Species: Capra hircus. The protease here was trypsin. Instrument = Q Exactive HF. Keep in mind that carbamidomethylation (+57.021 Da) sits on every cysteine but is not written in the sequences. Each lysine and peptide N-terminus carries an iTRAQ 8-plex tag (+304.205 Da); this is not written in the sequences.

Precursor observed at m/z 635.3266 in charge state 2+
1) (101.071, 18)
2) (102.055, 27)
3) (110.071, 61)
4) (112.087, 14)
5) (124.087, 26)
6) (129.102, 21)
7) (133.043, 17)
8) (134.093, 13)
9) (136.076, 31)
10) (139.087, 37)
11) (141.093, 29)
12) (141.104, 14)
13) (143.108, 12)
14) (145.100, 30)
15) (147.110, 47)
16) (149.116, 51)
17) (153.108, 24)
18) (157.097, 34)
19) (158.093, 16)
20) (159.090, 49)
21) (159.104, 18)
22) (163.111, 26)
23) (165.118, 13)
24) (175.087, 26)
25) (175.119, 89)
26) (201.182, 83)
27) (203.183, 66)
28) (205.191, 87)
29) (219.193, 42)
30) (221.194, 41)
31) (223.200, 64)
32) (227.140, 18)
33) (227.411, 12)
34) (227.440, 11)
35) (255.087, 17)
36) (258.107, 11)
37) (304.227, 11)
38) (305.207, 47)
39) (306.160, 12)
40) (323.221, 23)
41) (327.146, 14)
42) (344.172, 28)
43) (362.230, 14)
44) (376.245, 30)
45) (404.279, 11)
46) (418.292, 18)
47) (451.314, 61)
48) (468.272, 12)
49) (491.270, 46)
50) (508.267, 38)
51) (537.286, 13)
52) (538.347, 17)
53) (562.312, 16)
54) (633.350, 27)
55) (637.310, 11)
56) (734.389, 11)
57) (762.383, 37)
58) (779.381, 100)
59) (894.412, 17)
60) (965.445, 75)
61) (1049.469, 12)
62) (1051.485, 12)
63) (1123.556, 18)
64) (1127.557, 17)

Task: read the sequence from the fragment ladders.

The neutral mass is 1268.639 Da for the 2+ precursor at m/z 635.3266.

Here is the y series, read from the C-terminus and starting from water plus a proton (19.018):
y1 175.119: +156.101 = R
y3 508.267: +333.148 = possibly F + W
y4 637.310: +129.043 = E
y6 779.381: +142.071 = perhaps A + A
y7 894.412: +115.031 = D
Last y ion to whole peptide (MH+): 375.23 = A with the terminal +304.21

b ladder, read from the N-terminal end, beginning with a proton (1.007):
b1 376.245: +375.238 = A with the terminal +304.21
b2 491.270: +115.025 = D
b3 562.312: +71.042 = A
b4 633.350: +71.038 = A
b5 762.383: +129.033 = E
Final b -> MH+ less water: 489.25 = a stretch that the mass alone does not identify

Combined: ADAAE<gap 333.148>R. These steps give only the mass of each gap.

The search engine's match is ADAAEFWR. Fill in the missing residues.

FW accounts for the 333.148 gap (calc. 333.148).
Whole peptide: calculated 1268.646 Da, measured 1268.639.

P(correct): 0.98
Assignments: y6 = 779.381, y1 = 175.119, W immonium = 159.090, b2 = 491.270, y3 = 508.267, b5 = 762.383, b1 = 376.245, y2-NH3 = 344.172, b4 = 633.350, E immonium = 102.055, y7 = 894.412, y1-NH3 = 158.093, b3 = 562.312, R-NH3 immonium = 112.087, int DAA = 258.107, y4 = 637.310